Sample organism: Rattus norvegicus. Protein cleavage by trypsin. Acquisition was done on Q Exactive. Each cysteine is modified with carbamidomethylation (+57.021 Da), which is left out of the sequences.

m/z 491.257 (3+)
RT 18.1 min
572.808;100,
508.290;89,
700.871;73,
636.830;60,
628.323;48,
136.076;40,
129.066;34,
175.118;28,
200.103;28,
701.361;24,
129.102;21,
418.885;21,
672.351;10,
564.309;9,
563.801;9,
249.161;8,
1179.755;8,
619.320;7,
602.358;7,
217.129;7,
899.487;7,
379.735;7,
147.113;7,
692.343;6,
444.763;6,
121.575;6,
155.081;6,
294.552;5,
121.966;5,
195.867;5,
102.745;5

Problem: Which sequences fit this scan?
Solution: AGAQEGAERGVSAIR (confidence 0.99)

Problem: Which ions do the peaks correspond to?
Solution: 129.066 = b2; 175.118 = y1; 200.103 = b3; 379.735 = y7^2; 508.290 = y10^2; 563.801 = y11-18^2; 572.808 = y11^2; 602.358 = y6; 628.323 = y12-17^2; 636.830 = y12^2; 672.351 = y13^2; 692.343 = y14-17^2; 700.871 = y14^2